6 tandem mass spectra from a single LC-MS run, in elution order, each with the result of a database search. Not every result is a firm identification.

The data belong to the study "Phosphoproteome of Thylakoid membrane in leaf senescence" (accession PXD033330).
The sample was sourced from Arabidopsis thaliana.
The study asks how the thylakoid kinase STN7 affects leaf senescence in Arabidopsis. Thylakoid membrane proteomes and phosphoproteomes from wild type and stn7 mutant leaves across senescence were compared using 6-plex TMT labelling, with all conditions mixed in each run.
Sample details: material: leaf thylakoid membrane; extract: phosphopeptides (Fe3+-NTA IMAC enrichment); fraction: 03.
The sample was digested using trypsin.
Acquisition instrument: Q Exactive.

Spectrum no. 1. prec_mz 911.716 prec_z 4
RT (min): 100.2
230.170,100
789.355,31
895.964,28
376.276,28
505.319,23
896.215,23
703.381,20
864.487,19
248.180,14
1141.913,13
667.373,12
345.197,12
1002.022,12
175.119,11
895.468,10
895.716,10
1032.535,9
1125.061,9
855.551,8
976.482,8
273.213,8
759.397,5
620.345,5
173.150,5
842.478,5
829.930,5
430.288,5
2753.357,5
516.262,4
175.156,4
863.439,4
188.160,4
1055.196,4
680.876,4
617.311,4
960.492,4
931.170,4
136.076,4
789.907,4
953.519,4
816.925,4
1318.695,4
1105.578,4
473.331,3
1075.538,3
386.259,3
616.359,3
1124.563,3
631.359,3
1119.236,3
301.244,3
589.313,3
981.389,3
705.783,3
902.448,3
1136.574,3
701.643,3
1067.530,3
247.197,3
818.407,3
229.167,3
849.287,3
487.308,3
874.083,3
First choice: [TMT6plex]-DGNTGDIK[TMT6plex]EEGTLVDEDK[TMT6plex]GTDM[Oxidation]DEK[TMT6plex]
P(correct): 0.90
Fragment ions: whole tag = 230.17, b1 = 345.20, y1 = 376.28, y2-H2O = 487.31, y2 = 505.32, b3 = 516.26, a4 = 589.31, b4 = 617.31, y3 = 620.35, DK[TMT6plex]GT internal = 631.36, y4-CH4SO = 703.38, b10 2+ = 759.40, b6 = 789.36, y5-CH4SO = 818.41, prec-CH4SO 4+ = 895.72, prec-CH4SO 4+ isotope = 895.96, prec-CH4SO 4+ 2nd isotope = 896.22, b7 = 902.45, y13-NH3 2+ = 976.48, b15 2+ = 1002.02

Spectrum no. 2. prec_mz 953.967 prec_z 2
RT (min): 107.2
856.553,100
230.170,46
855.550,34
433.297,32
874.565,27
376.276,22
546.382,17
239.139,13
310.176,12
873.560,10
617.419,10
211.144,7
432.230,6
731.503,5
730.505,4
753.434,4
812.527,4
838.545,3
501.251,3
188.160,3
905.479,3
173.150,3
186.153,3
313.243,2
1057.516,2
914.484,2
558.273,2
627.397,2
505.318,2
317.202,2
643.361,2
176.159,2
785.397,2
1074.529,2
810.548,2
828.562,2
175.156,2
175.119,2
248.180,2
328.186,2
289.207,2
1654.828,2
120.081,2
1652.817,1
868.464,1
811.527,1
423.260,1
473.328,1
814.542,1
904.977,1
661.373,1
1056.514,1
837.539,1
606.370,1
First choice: [TMT6plex]-SDS[Phospho]GINGVDFTEK[TMT6plex]
P(correct): 0.90
Fragment ions: immonium F = 120.08, whole tag = 230.17, a1 = 289.21, b1 = 317.20, y1 = 376.28, b2 = 432.23, b3-H3PO4 = 501.25, y2 = 505.32, b4-H3PO4 = 558.27, y3 = 606.37, y4 = 753.43, b6-H3PO4 = 785.40, y5 = 868.46, prec-H3PO4 2+ = 904.98, prec-H3PO4 2+ isotope = 905.48, b9-H3PO4 = 1056.51

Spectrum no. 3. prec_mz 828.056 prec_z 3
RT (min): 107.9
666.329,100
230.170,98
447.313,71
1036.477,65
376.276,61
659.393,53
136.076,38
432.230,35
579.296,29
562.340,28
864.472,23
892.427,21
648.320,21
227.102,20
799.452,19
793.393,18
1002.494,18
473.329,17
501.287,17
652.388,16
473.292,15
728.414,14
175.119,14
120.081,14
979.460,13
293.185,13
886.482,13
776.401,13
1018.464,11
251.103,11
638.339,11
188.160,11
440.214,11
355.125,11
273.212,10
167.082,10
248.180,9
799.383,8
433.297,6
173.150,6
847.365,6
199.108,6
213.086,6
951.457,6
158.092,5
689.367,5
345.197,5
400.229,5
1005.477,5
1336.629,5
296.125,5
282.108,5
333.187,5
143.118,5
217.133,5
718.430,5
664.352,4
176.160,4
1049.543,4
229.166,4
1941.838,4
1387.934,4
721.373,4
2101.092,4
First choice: [TMT6plex]-SDFSPESGIADYSAS[Phospho]PDAK[TMT6plex]
P(correct): 0.99
Fragment ions: immonium F = 120.08, immonium Y = 136.08, PE-CO internal = 199.11, PD internal = 213.09, PE internal = 227.10, whole tag = 230.17, YS internal = 251.10, y1 = 376.28, y6-H3PO4 2+ = 400.23, b2 = 432.23, y6-H2O 2+ = 440.21, y2 = 447.31, y3 = 562.34, b3 = 579.30, a4 = 638.34, b4-H2O = 648.32, y4 = 659.39, b4 = 666.33, y5-H3PO4 = 728.41, y6-H3PO4 = 799.45, y7-H3PO4 = 886.48, b6 = 892.43, a7 = 951.46, b7 = 979.46, b8-H2O = 1018.46, b8 = 1036.48, y8-H3PO4 = 1049.54
Likely interfering peptide: [TMT6plex]-DGVYEPDFEK[TMT6plex]/2 at m/z 828.93, with b3 = 501.29, y3 = 652.39, b4 = 664.35, b5 = 793.39, y5 = 864.47, b7 = 1005.48

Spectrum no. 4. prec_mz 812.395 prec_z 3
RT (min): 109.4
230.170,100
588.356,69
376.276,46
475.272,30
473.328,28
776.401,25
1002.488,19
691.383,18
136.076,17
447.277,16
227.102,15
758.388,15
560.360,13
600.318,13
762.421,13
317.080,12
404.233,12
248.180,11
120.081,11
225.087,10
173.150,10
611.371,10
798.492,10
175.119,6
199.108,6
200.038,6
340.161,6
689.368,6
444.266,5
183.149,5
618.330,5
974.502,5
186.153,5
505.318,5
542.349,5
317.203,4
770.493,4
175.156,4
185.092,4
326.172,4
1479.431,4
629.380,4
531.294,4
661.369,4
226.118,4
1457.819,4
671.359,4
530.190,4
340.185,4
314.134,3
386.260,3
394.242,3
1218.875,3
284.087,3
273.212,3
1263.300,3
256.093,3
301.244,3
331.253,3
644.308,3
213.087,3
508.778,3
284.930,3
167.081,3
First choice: [TMT6plex]-SSALPIETEY[Phospho]SGEAGEEK[TMT6plex]
P(correct): 0.35
Not ruled out: [TMT6plex]-SSALPIET[Phospho]EYSGEAGEEK[TMT6plex], probability 0.35; [TMT6plex]-SSALPIETEYS[Phospho]GEAGEEK[TMT6plex], probability 0.30
Fragment ions (best match): immonium Y = 136.08, whole tag = 230.17, b1 = 317.20, PIE internal = 340.19, y1 = 376.28, b2 = 404.23, a3 = 447.28, b3 = 475.27, y2 = 505.32, a4 = 560.36, b4 = 588.36, y4 = 691.38, y5 = 762.42, a6 = 770.49, b6 = 798.49

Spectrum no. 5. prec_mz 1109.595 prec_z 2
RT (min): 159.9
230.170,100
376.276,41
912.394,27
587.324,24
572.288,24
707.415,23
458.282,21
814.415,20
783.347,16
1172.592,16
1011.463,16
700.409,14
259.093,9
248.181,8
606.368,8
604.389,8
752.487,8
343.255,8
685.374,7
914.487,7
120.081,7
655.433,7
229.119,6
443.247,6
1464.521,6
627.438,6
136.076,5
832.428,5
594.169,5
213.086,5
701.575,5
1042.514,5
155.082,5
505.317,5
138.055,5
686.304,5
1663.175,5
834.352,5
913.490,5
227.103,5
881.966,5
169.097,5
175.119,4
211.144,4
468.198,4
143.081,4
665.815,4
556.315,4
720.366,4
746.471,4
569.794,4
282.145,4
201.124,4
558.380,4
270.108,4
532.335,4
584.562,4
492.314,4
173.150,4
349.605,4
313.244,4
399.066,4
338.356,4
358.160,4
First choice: [TMT6plex]-IDELVEEDLVDDLDK[TMT6plex]
P(correct): 0.99
Fragment ions: whole tag = 230.17, b1 = 343.26, DEL internal = 358.16, y1 = 376.28, b2 = 458.28, b3 = 587.32, y3 = 604.39, b4 = 700.41, b8 = 1172.59

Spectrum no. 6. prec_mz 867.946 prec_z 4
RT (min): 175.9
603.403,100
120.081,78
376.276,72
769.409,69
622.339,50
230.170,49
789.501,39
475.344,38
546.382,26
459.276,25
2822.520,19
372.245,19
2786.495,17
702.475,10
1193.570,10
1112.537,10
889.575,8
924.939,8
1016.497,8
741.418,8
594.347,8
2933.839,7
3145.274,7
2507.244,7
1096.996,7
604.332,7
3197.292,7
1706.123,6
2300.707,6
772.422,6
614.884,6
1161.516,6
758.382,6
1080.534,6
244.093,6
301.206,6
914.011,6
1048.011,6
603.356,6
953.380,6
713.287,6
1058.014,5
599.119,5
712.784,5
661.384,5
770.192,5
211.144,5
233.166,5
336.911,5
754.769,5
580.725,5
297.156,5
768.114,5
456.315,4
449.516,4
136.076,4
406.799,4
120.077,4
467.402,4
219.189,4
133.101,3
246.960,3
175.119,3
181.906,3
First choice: [TMT6plex]-AASYFPPDDM[Oxidation]RTLS[Phospho]SLDQFLVSVGAVK[TMT6plex]
P(correct): 0.40
Not ruled out: [TMT6plex]-AASYFPPDDM[Oxidation]RTLSS[Phospho]LDQFLVSVGAVK[TMT6plex], probability 0.35; [TMT6plex]-AASYFPPDDM[Oxidation]RT[Phospho]LSSLDQFLVSVGAVK[TMT6plex], probability 0.25
Fragment ions (best match): immonium F = 120.08, immonium Y = 136.08, whole tag = 230.17, DQ internal = 244.09, b1 = 301.21, b2 = 372.25, y1 = 376.28, b3 = 459.28, y2 = 475.34, y3 = 546.38, a4 = 594.35, y4 = 603.40, b4-H2O = 604.33, b4 = 622.34, y5 = 702.48, a5 = 741.42, b5 = 769.41, y6 = 789.50, b17-H3PO4 2+ = 1048.01, b17 2+ = 1097.00, b9 = 1193.57